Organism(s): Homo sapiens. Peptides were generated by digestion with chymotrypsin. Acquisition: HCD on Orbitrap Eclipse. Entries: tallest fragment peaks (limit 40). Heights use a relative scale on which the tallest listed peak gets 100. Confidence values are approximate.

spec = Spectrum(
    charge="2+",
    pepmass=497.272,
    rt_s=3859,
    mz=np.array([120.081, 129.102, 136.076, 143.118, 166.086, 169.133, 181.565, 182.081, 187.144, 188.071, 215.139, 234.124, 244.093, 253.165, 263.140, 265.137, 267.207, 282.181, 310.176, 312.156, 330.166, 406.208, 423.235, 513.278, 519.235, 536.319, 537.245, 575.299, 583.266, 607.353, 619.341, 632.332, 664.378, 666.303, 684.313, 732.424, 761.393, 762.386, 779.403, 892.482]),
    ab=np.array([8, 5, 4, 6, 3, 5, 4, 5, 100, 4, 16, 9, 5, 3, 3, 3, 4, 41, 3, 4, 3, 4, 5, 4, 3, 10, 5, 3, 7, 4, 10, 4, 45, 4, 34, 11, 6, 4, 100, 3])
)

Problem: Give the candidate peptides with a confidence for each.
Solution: {"TLDGALRTF": "firm, 99%"}

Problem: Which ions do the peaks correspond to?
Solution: 120.081 imm. F, 166.086 y1, 187.144 a2, 215.139 b2, 244.093 DGA internal, 312.156 b3-18, 330.166 b3, 406.208 y3-17, 423.235 y3, 536.319 y4, 607.353 y5, 664.378 y6, 761.393 y7-18, 779.403 y7, 892.482 y8

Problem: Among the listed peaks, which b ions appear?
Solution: b2 and b3.

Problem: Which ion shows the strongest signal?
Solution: m/z 779.403 is identified as y7, representing the last 7 residues (DGALRTF), charge 1+.

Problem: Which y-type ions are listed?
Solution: y1, y3, y4, y5, y6, y7 and y8.

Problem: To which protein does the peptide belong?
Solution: PH and SEC7 domain-containing protein 2 (PSD2, Q9BQI7), residues 360 to 368.